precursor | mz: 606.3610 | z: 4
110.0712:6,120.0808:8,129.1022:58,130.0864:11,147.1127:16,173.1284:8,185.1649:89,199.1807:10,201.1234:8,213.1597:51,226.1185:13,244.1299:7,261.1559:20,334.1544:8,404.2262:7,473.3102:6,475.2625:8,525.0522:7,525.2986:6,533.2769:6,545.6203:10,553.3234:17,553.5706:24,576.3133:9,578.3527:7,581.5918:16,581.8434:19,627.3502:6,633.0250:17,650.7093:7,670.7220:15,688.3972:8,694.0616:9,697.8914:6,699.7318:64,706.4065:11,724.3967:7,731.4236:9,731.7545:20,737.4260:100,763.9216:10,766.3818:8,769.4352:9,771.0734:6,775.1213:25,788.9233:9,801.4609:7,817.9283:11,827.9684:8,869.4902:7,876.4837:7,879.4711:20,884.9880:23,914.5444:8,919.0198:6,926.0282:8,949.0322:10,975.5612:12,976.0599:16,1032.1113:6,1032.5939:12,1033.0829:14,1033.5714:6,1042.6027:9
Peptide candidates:
1. VLLSLKNKDQQIQLGRDIVNK - 99%
Precursor mass error: +3.4 ppm
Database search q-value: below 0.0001
Protein match: ParB-like partition protein (Amuc_0133, B2ULT3)
Residues: 191-211
Stretches of unproven order: G15-D17
Labelled peaks:
129.1022  y1-H2O
130.0864  y1-NH3
147.1127  y1
173.1284  internal-LS-CO
185.1649  a2
201.1234  internal-LS
213.1597  b2
244.1299  y2-NH3
261.1559  y2
473.3102  y4
525.0522  y18⁴⁺
525.2986  y18⁴⁺ iso1
553.3234  y19⁴⁺
553.5706  y19⁴⁺ iso1
578.3527  y10²⁺
581.5918  y20⁴⁺
581.8434  y20⁴⁺ iso1
633.0250  y16³⁺
650.7093  b17³⁺
670.7220  y17³⁺
688.3972  b18³⁺
697.8914  y12-NH3²⁺
699.7318  y18³⁺
706.4065  y12²⁺
737.4260  y19³⁺
763.9216  y13²⁺
775.1213  y20³⁺
801.4609  y7
827.9684  y14²⁺
876.4837  y15-NH3²⁺
884.9880  y15²⁺
914.5444  y8
949.0322  y16²⁺
975.5612  b17²⁺
976.0599  b17²⁺ iso1
1032.1113  b18²⁺
1042.6027  y9

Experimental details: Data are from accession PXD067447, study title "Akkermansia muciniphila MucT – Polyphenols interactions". The origin of the sample is Akkermansia muciniphila ATCC BAA-835. Experimental condition: strain: MucT (ATCC BAA-835); material: cells; medium: basal medium; treatment: vehicle control; time: 12 h. Cleaved with trypsin. The instrument in this experiment was Orbitrap Exploris 480; ions were fragmented by HCD.